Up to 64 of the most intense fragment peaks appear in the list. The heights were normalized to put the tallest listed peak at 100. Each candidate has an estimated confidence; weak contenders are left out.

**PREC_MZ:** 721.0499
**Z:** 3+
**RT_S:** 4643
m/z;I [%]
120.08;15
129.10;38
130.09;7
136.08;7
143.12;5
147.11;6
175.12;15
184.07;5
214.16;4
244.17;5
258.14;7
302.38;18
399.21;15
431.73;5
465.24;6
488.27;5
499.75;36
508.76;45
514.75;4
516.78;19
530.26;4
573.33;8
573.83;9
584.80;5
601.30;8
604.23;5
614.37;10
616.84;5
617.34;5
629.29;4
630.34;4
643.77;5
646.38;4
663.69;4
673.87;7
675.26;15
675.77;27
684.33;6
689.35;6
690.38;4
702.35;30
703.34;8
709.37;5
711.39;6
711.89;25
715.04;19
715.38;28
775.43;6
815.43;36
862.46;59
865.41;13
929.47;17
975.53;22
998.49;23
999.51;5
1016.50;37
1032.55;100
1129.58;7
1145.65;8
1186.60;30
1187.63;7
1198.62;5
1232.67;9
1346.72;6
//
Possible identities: {"[Acetyl]-RTTEATLNSLGISEELKEK": 0.99}
PTMs: acetylation on the N-terminus
Chemical formula: C91H157N25O35
Calculated mass: 2160.1274 Da
Precursor error: +0.2 ppm
Protein's organism: Homo sapiens
Precursor neutral mass: 2160.128 Da
Stretches of unproven order: R1-E4, E15-E18
Assigned peaks:
y_1+ 147.11
y_5+ 646.38
y_6+ 775.43
y_7+ 862.46
y_7++ 431.73
y_8+ 975.53
y_8++ 488.27
y_9+ 1032.55
y_9++ 516.78
y_10+ 1145.65
y_10++ 573.33
y_11+ 1232.67
y_11++ 616.84
y_12+ 1346.72
y_12++ 673.87
b_4+ 530.26
b_5+ 601.30
b_6+ 702.35
b_7+ 815.43
b_8+ 929.47
b_8++ 465.24
b_9+ 1016.50
b_9++ 508.76
b_10+ 1129.58
b_11+ 1186.60
y_1-H2O+ 129.10
y_1-NH3+ 130.09
y_2-H2O+ 258.14
b_6-H2O+ 684.33
b_7-H2O++ 399.21
b_9-H2O+ 998.49
b_9-H2O++ 499.75
b_11-H2O++ 584.80
b_18-NH3++ 999.51
precursor-H2O+++ 715.04
precursor-NH3+++ 715.38
y_10++ isotope 573.83
y_11++ isotope 617.34

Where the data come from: Source species: Homo sapiens. Conditions of this sample: material: cultured breast cancer cells. Protease: trypsin. Precursor fragmentation: HCD.